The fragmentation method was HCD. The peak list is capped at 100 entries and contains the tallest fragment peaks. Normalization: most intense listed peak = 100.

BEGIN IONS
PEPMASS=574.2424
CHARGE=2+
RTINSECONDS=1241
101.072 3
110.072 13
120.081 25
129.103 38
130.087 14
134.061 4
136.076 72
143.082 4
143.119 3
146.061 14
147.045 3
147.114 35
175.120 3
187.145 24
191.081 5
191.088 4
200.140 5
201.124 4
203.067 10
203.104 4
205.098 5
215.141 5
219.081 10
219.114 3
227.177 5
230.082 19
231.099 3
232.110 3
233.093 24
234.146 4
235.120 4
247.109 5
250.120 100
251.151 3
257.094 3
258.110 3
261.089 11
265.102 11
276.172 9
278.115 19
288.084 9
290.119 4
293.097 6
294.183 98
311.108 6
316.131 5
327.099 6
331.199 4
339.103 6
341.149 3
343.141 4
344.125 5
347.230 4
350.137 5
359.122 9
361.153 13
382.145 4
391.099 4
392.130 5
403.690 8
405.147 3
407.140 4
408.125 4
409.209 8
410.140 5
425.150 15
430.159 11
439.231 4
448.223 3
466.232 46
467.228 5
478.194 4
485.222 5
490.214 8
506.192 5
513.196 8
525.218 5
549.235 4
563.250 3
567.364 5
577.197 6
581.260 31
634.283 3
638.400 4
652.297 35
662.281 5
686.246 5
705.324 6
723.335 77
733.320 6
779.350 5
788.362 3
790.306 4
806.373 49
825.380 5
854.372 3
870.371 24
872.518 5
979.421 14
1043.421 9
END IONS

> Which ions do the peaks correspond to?
147.114 → y_1 +K
294.183 → y_2 +F
409.209 → y_3 +D
466.232 → y_4 +G
581.260 → y_5 +D
652.297 → y_6 +A
723.335 → y_7 +A
870.371 → y_8 +M[Oxidation]
278.115 → b_2 +NY
425.150 → b_3 +M[Oxidation]
129.103 → y_1-H2O
130.087 → y_1-NH3
276.172 → y_2-H2O
448.223 → y_4-H2O
563.250 → y_5-H2O
634.283 → y_6-H2O
705.324 → y_7-H2O
806.373 → y_8-CH4SO
261.089 → b_2-NH3
361.153 → b_3-CH4SO
407.140 → b_3-H2O
408.125 → b_3-NH3
790.306 → b_8-CH4SO
250.120 → a_2
143.082 → int(AA)
191.088 → int(M[Oxidation]A-CO)
219.081 → int(M[Oxidation]A)
258.110 → int(AAD)
288.084 → int(DGD)
290.119 → int(M[Oxidation]AA)
311.108 → int(YM[Oxidation])
359.122 → int(ADGD)
382.145 → int(YM[Oxidation]A)
405.147 → int(M[Oxidation]AAD)
120.081 → imm. F
136.076 → imm. Y

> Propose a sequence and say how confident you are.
{"NYM[Oxidation]AADGDFK": "99%"}

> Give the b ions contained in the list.
b2 and b3.

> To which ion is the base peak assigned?
The ion a_2 accounts for m/z 250.120: the first 2 residues (NY), charge 1+, minus CO.

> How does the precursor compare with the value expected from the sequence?
That is an error of +4.4 ppm, since the calculated m/z is 574.2399.